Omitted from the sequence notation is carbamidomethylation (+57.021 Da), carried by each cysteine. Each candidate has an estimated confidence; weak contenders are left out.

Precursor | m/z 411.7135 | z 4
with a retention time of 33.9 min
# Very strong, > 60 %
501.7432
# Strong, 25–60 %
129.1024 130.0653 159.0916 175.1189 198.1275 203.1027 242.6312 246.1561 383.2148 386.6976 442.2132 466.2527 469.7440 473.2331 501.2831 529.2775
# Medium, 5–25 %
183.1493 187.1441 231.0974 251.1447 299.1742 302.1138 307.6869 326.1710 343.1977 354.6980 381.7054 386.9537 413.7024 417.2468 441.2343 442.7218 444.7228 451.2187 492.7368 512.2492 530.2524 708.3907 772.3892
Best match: KVDWLTEK[GG]M[Oxidation]HAR - very high
Precursor error: -0.0 ppm
Stretches of unproven order: K1-D3
Annotation: y1 at 175.1189 | y2 at 246.1561 | y3 at 383.2148 | y4 at 530.2524 | y5 at 772.3892 | y5(2+) at 386.6976 | y6(2+) at 451.2187 | y7(2+) at 501.7432 | b3 at 343.1977 | b4 at 529.2775 | y4-CH4SO at 466.2527 | y5-CH4SO at 708.3907 | y5-CH4SO(2+) at 354.6980 | y6-H2O(2+) at 442.2132 | y7-CH4SO(2+) at 469.7440 | y7-H2O(2+) at 492.7368 | b3-NH3 at 326.1710 | b4-NH3 at 512.2492 | a4 at 501.2831 | int(TE-CO) at 203.1027 | int(TE) at 231.0974 | int(DW) at 302.1138 | int(TEK[GG]) at 473.2331 | Imm-W at 159.0916

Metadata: The material is from Mus musculus. Conditions of this sample: material: macrophages; treatment: vehicle (PBS); extract: K-ε-GG ubiquitin remnant peptide enrichment. Digestion enzyme: trypsin. Spectra were recorded on Q Exactive using HCD fragmentation.